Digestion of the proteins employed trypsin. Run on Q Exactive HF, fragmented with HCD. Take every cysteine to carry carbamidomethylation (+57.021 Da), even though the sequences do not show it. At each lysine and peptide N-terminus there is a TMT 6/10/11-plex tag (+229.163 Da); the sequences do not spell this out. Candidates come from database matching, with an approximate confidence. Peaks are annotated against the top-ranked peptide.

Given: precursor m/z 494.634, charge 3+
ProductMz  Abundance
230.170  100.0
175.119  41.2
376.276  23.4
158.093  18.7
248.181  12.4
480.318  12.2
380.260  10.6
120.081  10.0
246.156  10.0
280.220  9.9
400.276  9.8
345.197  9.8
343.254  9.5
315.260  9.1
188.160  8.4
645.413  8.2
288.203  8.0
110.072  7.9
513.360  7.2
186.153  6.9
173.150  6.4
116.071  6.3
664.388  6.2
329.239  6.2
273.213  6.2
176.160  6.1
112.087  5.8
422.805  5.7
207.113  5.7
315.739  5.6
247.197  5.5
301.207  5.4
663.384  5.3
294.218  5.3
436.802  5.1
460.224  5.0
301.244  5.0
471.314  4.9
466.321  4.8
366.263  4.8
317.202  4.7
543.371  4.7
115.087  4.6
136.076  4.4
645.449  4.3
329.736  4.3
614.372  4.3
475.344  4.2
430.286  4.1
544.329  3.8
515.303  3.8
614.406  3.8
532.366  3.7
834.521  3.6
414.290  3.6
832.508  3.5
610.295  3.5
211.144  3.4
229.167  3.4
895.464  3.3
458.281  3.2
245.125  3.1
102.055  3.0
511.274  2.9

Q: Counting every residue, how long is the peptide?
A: The peptide has 9 residues.

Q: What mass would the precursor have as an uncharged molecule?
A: The value is 1480.880 Da, the product of (m/z − 1.00728) and 3.

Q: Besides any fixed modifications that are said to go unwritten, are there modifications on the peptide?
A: Negative.

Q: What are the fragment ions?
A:
175.119,y1
610.295,y5
895.464,y8
294.218,b1++
329.736,b2++
380.260,b3++
436.802,b4++
480.318,b5++
158.093,y1-NH3
245.125,y2-NH3
471.314,b5-H2O++
112.087,imm R-NH3
120.081,imm F
230.170,whole tag

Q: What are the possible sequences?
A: KATLSFNSR - 0.99

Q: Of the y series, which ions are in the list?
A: y1, y5 and y8.

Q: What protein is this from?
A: Uncharacterized protein (EMIHUDRAFT_102676, R1E373), residues 594 to 602 (shared; other genes: 3).